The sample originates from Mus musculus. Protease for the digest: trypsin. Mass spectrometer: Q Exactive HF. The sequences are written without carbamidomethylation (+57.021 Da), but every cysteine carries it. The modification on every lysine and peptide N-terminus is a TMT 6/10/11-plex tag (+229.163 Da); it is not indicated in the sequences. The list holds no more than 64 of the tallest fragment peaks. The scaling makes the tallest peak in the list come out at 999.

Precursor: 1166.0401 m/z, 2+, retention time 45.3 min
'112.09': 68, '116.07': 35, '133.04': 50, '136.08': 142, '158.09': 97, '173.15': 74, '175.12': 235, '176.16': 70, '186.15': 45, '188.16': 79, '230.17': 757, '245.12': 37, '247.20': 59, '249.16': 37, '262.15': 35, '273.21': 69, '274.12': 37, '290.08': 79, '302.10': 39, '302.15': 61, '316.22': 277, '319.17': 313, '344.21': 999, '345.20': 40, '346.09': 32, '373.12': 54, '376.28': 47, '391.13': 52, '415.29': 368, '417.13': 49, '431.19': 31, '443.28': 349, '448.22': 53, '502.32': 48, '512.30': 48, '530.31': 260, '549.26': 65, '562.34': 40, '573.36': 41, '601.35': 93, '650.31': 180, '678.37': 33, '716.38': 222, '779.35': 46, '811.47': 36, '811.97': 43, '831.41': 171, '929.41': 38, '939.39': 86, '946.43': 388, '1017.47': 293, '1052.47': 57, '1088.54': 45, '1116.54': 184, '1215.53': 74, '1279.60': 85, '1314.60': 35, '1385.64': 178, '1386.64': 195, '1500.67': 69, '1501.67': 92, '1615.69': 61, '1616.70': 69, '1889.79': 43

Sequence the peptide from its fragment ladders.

The neutral mass of the precursor (m/z 1166.0401, 2+) is 2330.066 Da.

y series, C-terminal end first, starting from the mass of water plus a proton (19.018):
y1 175.12: +156.10 = R
y2 262.15: +87.03 = S
y3 319.17: +57.02 = G
y4 448.22: +129.05 = E
y5 549.26: +101.04 = T
y6 650.31: +101.05 = T
y7 779.35: +129.04 = E
y8 939.39: +160.04 = C(+57.02)
y9 1052.47: +113.08 = L/I
y10 1215.53: +163.06 = Y
y11 1314.60: +99.07 = V
y12 1385.64: +71.04 = A
y13 1500.67: +115.03 = D
y14 1615.69: +115.02 = D
Final y -> MH+: 715.38 = an open gap

b fragments, read from the N-terminus, starting with one proton (1.007):
b1 344.21: +343.20 = N with the terminal +229.16
b2 443.28: +99.07 = V
b3 530.31: +87.03 = S
b4 601.35: +71.04 = A
b5 716.38: +115.03 = D
b6 831.41: +115.03 = D
b7 946.43: +115.02 = D
b8 1017.47: +71.04 = A
b9 1116.54: +99.07 = V
b10 1279.60: +163.06 = Y

NVSADDDAVYICETTEGSR, calculated mass 2330.054 Da, is the peptide that was matched. The mass differences alone cannot distinguish L from I.

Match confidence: 99%
Peak identities: imm(R-17) = 112.09 | imm(C(cam)) = 133.04 | imm(Y) = 136.08 | y_1-17 = 158.09 | y_1 = 175.12 | intact tag = 230.17 | y_2-17 = 245.12 | y_2 = 262.15 | int. IC = 274.12 | int. CE = 290.08 | int. ADD = 302.10 | y_3-17 = 302.15 | a_1 = 316.22 | y_3 = 319.17 | b_1 = 344.21 | int. DDD = 346.09 | int. CET-18 = 373.12 | int. CET = 391.13 | a_2 = 415.29 | int. ADDD = 417.13 | y_4-17 = 431.19 | b_2 = 443.28 | y_4 = 448.22 | a_3 = 502.32 | b_3-18 = 512.30 | b_3 = 530.31 | y_5 = 549.26 | a_4 = 573.36 | b_4 = 601.35 | y_6 = 650.31 | b_5 = 716.38 | y_7 = 779.35 | b_6 = 831.41 | b_7-17 = 929.41 | y_8 = 939.39 | b_7 = 946.43 | b_8 = 1017.47 | y_9 = 1052.47 | a_9 = 1088.54 | b_9 = 1116.54 | y_10 = 1215.53 | b_10 = 1279.60 | y_11 = 1314.60 | y_12 = 1385.64 | y_12 iso1 = 1386.64 | y_13 = 1500.67 | y_13 iso1 = 1501.67 | y_14 = 1615.69 | y_14 iso1 = 1616.70